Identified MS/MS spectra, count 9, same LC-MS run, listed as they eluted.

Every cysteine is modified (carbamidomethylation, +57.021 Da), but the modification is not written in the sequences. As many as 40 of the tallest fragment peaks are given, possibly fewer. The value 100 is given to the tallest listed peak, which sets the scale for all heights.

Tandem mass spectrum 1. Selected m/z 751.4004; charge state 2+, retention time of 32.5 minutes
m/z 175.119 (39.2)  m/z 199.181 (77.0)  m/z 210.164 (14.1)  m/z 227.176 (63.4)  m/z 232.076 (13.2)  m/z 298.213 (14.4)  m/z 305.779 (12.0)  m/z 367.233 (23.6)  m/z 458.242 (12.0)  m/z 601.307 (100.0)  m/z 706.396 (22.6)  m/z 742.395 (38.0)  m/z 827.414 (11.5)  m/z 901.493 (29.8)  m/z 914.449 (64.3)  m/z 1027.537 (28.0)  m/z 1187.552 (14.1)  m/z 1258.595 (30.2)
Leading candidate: LLACISSRPGQSGR (90%)
Formula: C61H108N22O20S; Cleavages seen: 5 of 13; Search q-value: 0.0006; Measured neutral mass: 1500.786 Da
Assignments: 601.307 y6 | 199.181 a2 | 914.449 y9-NH3 | 227.176 b2 | 175.119 y1 | 742.395 precursor-H2O(2+) | 1258.595 y12-NH3 | 901.493 b8 | 1027.537 y10-NH3 | 298.213 b3 | 1187.552 y11-NH3 | 232.076 AC internal | 458.242 b4 | 827.414 y8-NH3

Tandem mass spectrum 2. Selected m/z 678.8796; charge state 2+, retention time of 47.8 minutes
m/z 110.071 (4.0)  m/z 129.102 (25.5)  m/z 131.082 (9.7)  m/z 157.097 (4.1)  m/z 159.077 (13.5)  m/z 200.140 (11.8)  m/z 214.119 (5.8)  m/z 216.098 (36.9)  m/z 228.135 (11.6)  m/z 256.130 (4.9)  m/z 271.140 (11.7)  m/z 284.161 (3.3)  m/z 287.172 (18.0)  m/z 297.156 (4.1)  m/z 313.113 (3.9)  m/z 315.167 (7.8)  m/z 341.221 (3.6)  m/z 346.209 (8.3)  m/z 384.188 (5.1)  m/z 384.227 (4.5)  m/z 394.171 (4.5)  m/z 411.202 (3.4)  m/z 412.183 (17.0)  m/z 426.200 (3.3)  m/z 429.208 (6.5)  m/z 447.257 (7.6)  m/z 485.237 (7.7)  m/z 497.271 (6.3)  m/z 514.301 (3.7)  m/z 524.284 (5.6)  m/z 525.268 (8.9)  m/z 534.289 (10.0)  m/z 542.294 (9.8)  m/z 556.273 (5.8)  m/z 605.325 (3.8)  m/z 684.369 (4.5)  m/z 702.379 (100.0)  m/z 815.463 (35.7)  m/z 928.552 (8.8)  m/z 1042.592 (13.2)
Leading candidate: SAGVNIIPASTGAAK (99%)
Formula: C58H101N17O20; Cleavages seen: 10 of 14; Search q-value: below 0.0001; Measured neutral mass: 1355.745 Da
Assignments: 702.379 y8 | 216.098 b3 | 815.463 y9 | 129.102 y1-H2O | 287.172 a4 | 412.183 b5-NH3 | 159.077 b2 | 1042.592 y11 | 200.140 y2-H2O | 271.140 GVN internal | 228.135 NI internal | 534.289 y6 | 542.294 b6 | 131.082 a2 | 525.268 b6-NH3 | 928.552 y10 | 346.209 y4 | 315.167 b4 | 485.237 PASTGA internal | 447.257 y5 | 429.208 b5 | 214.119 VN internal | 524.284 b6-H2O | 256.130 PAS internal | 684.369 y8-H2O | 384.227 GVNI internal | 157.097 GV internal | 297.156 b4-H2O | 605.325 y7 | 514.301 a6 | 341.221 NII internal | 411.202 b5-H2O

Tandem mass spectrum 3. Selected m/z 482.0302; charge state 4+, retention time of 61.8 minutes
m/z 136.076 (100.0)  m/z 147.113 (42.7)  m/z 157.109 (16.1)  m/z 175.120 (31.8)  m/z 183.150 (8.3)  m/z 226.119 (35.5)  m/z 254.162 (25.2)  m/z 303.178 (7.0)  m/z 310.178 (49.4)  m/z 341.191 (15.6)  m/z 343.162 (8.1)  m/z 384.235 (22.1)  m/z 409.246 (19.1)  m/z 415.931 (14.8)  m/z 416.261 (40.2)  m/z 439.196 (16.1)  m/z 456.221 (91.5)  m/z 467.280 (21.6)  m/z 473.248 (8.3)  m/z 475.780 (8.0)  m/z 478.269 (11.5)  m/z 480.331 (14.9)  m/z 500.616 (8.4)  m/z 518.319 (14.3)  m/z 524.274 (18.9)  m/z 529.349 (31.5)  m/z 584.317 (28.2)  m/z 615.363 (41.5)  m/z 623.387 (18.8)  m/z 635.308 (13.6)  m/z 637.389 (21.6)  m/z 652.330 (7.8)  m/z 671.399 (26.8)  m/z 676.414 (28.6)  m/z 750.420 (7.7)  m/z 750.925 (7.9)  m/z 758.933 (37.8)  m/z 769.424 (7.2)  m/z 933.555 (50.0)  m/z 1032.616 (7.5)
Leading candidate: RPSDKPLRLPLQDVYK (99%)
Formula: C87H145N25O24; Cleavages seen: 10 of 15; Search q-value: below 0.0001; Measured neutral mass: 1924.092 Da
Assignments: 136.076 immonium Y | 456.221 b4 | 310.178 y2 | 147.113 y1 | 758.933 b13(2+) | 584.317 b5 | 671.399 y11(2+) | 254.162 b2 | 637.389 b11(2+) | 409.246 y3 | 524.274 y4 | 439.196 b4-NH3 | 341.191 b3 | 480.331 PLRL internal | 635.308 y5-NH3 | 343.162 QDV internal | 475.780 b8(2+) | 750.925 b13-NH3(2+) M+1 | 652.330 y5 | 750.420 b13-NH3(2+)

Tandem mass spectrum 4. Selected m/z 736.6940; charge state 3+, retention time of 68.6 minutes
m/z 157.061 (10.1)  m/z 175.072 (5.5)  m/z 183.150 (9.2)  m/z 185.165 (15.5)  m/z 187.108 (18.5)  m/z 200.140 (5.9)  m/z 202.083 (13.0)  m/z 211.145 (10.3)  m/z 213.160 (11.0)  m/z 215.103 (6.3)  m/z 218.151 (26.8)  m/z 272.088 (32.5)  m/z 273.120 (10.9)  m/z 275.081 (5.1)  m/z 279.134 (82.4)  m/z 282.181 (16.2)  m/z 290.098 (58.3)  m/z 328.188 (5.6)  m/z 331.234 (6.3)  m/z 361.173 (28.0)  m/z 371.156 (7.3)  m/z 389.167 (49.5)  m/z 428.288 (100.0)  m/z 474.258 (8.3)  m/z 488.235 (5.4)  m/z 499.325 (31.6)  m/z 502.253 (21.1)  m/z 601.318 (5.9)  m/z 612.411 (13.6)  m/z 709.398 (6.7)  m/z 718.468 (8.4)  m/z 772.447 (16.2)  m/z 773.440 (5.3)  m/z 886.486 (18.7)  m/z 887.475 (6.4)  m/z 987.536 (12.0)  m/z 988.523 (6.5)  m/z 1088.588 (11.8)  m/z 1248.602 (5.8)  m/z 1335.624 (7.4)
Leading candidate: SSDVIVSNASCTTNCLAPLAK (99%)
Formula: C90H154N26O34S2; Cleavages seen: 15 of 20; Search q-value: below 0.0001; Measured neutral mass: 2207.060 Da
Assignments: 428.288 y4 | 290.098 b3 | 389.167 b4 | 272.088 b3-H2O | 499.325 y5 | 361.173 a4 | 218.151 y2 | 502.253 b5 | 886.486 y8 | 187.108 VS internal | 772.447 y7 | 282.181 LAP internal | 185.165 VI-CO internal | 612.411 y6 | 202.083 SN internal | 987.536 y9 | 1088.588 y10 | 213.160 VI internal | 273.120 SNA internal | 211.145 PL internal | 157.061 b2-H2O | 183.150 PL-CO internal | 474.258 a5 | 371.156 b4-H2O | 331.234 y3 | 215.103 DV internal | 601.318 b6 | 200.140 y2-H2O | 1248.602 y11 | 328.188 DVI internal | 175.072 b2 | 275.081 NC internal

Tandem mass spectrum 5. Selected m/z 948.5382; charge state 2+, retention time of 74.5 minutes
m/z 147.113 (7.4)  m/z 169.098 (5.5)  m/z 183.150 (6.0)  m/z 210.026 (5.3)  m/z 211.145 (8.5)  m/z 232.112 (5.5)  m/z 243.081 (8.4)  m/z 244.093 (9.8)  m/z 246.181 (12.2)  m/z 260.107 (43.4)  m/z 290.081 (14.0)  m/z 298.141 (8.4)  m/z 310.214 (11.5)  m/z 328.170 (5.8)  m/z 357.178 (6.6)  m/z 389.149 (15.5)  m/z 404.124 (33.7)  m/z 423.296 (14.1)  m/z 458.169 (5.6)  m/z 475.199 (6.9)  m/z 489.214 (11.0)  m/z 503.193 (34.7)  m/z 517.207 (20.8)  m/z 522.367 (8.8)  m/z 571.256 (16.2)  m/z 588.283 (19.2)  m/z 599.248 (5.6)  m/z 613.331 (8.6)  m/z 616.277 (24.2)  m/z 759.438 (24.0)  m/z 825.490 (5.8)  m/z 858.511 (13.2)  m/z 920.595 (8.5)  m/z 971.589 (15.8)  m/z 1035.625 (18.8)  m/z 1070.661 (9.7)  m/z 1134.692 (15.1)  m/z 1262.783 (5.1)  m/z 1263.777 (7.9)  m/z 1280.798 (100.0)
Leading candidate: VCENIPIVLVGNKVDVK (99%)
Formula: C84H146N22O25S; Cleavages seen: 10 of 16; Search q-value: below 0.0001; Measured neutral mass: 1895.062 Da
Assignments: 1280.798 y12 | 260.107 b2 | 503.193 b4 | 404.124 CEN internal | 616.277 b5 | 759.438 y7 | 517.207 CENI internal | 588.283 a5 | 971.589 y9 | 389.149 b3 | 423.296 IPIV internal | 290.081 CE internal | 858.511 y8 | 246.181 y2 | 310.214 PIV internal | 244.093 EN internal | 1070.661 y10 | 522.367 PIVLV internal | 211.145 IP internal | 1263.777 y12-NH3 | 147.113 y1 | 475.199 a4 | 357.178 ENI internal | 183.150 IP-CO internal | 599.248 b5-NH3 | 232.112 a2 | 1262.783 y12-H2O

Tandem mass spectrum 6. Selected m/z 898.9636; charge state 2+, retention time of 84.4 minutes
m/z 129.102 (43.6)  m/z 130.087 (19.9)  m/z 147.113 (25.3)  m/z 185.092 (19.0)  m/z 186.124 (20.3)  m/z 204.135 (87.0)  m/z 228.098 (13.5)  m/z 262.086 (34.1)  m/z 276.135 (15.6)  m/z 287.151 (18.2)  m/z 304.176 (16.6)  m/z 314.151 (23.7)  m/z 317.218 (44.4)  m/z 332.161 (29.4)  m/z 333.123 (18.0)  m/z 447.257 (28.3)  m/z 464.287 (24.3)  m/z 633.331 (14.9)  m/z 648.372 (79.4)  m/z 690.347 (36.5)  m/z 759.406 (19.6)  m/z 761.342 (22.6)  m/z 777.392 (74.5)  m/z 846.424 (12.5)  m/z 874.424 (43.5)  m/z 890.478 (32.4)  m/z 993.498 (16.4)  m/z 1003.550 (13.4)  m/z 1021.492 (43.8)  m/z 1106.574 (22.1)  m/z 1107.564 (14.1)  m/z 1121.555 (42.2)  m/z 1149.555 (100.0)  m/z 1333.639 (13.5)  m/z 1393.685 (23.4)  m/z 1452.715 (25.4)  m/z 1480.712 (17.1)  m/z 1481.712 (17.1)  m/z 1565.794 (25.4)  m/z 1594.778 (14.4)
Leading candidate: FRCPEALFQPSFLGK (99%)
Formula: C84H125N21O21S; Cleavages seen: 9 of 14; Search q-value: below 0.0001; Measured neutral mass: 1795.913 Da
Assignments: 1149.555 b9 | 204.135 y2 | 648.372 y6 | 317.218 y3 | 1021.492 b8 | 129.102 y1-H2O | 874.424 b7 | 1121.555 a9 | 332.161 PSF internal | 447.257 y4-NH3 | 1452.715 a12 | 147.113 y1 | 464.287 y4 | 314.151 PSF-H2O internal | 761.342 b6 | 186.124 y2-H2O | 130.087 y1-NH3 | 759.406 y7-NH3 | 185.092 PS internal | 287.151 b2-NH3 | 1480.712 b12 | 1481.712 b12 M+1 | 304.176 b2 | 993.498 a8 | 276.135 FQ internal | 1333.639 b11

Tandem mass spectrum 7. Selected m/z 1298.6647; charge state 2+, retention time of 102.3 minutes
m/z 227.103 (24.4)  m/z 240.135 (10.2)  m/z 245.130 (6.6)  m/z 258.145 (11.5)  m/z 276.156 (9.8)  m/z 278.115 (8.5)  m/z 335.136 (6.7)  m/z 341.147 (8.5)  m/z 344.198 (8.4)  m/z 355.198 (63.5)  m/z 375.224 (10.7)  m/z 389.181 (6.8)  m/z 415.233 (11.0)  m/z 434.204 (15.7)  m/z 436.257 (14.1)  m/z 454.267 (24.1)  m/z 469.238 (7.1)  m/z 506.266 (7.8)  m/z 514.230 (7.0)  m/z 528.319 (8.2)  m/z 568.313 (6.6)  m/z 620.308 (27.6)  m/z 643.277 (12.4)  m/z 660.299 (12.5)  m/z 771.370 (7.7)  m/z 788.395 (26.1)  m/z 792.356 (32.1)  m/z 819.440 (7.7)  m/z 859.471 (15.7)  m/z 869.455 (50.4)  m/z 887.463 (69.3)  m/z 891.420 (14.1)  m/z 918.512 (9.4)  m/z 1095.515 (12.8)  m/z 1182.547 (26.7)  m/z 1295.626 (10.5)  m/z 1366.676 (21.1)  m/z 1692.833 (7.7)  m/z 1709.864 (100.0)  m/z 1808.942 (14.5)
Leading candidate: VGYNPEKVPFVAISGFVGDNMVEK (99%)
Formula: C119H182N28O35S; Cleavages seen: 14 of 23; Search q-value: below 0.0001; Measured neutral mass: 2595.315 Da
Assignments: 1709.864 y16 | 887.463 b8 | 355.198 PEK internal | 869.455 b8-H2O | 792.356 y7 | 620.308 y5 | 1182.547 y11 | 788.395 b7 | 227.103 PE internal | 454.267 PEKV internal | 1366.676 y13 | 859.471 a8 | 434.204 b4 | 1808.942 y17 | 891.420 y8 | 1095.515 y10 | 660.299 b6 | 643.277 b6-NH3 | 258.145 y2-H2O | 415.233 PFVA internal | 375.224 y3 | 1295.626 y12 | 276.156 y2 | 341.147 NPE internal | 278.115 YN internal | 344.198 VPF internal | 528.319 PFVAI internal | 506.266 y4 | 771.370 b7-NH3 | 1692.833 y16-NH3 | 469.238 NPEK internal | 514.230 b5-NH3 | 335.136 GYN internal | 245.130 PF internal

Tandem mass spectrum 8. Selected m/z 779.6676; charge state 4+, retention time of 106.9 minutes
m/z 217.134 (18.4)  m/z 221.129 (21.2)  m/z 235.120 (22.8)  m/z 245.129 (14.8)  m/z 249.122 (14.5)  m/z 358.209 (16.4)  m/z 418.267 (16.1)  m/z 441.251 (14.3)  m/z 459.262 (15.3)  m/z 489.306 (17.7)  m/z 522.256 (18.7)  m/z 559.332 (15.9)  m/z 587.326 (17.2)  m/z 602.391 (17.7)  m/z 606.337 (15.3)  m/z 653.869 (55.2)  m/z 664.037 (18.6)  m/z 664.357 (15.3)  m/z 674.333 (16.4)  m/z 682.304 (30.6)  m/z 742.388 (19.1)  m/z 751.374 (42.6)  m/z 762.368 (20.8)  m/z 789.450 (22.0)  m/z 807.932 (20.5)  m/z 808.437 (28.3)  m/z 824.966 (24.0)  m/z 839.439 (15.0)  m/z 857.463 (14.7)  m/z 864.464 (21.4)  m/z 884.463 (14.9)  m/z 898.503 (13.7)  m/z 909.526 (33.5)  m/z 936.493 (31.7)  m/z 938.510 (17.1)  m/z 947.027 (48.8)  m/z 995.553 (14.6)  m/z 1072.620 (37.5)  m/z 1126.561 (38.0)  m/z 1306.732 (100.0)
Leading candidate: GKPIFTFYDGPPFATGLPHYGHILAGTIK (90%)
Formula: C151H219N35O37; Cleavages seen: 10 of 28; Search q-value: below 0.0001; Measured neutral mass: 3114.641 Da
Assignments: 1306.732 y12 | 653.869 y12(2+) | 947.027 y18(2+) | 1126.561 b10 | 1072.620 y10 | 824.966 y16(2+) | 235.120 PH internal | 789.450 y15(2+) | 664.037 y19(3+) | 217.134 PF-CO internal | 489.306 y5 | 602.391 y6 | 587.326 PFATGL internal | 938.510 y18-NH3(2+) | 358.209 y10(3+) | 418.267 y4 | 459.262 PIFT internal | 245.129 PF internal | 995.553 y19(2+) | 898.503 y17(2+)

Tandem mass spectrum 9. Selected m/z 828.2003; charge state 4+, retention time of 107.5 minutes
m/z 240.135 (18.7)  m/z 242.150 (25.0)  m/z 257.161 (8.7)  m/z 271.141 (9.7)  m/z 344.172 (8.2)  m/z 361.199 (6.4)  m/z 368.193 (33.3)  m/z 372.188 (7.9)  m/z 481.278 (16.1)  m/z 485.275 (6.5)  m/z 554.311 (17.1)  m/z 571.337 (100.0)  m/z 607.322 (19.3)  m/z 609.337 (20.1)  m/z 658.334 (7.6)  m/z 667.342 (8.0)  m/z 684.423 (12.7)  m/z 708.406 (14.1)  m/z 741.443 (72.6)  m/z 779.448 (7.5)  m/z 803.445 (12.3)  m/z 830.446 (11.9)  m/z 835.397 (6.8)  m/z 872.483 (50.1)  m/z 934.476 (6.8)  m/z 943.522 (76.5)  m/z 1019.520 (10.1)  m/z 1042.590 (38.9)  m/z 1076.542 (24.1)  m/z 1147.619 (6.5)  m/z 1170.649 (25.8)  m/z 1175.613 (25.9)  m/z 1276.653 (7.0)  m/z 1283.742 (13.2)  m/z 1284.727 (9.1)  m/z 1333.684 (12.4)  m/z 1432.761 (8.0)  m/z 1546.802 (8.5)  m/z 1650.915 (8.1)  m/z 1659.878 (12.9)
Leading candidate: LQVEHPVSEGVTGVNLPAAQLQVAMGIPLWR (99%)
Formula: C149H241N41O42S; Cleavages seen: 20 of 30; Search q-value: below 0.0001; Measured neutral mass: 3308.772 Da
Assignments: 571.337 y4 | 943.522 y8 | 741.443 y6 | 872.483 y7 | 1042.590 y9 | 368.193 PAAQ internal | 1175.613 b11 | 1170.649 y10 | 242.150 b2 | 1076.542 b10 | 609.337 PAAQLQ internal | 607.322 b5 | 240.135 PAA internal | 554.311 y4-NH3 | 481.278 PAAQL internal | 1283.742 y11 | 1659.878 b16 | 684.423 y5 | 1333.684 b13 | 803.445 b7 | 830.446 b16(2+) | 1019.520 b9 | 271.141 GVN internal | 1546.802 b15 | 344.172 y2-NH3 | 1650.915 y15 | 667.342 b13(2+) | 1432.761 b14 | 372.188 TGVN internal | 658.334 b13-H2O(2+) | 1276.653 b12 | 1147.619 a11 | 361.199 y2

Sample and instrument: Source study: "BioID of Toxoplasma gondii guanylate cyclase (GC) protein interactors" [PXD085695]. Sample organism: Toxoplasma gondii RH. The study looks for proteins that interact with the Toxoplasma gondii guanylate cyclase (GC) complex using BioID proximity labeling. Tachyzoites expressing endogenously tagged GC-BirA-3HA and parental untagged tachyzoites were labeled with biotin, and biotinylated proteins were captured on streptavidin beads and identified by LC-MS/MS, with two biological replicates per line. Sample details: strain: RH; material: tachyzoites (purified from human foreskin fibroblasts); treatment: biotin 160 µM; time: 18 h; medium: D10 medium on human foreskin fibroblasts; extract: streptavidin pull-down of biotinylated proteins, on-bead trypsin digest. The proteins were cleaved with trypsin. Measured on Q Exactive.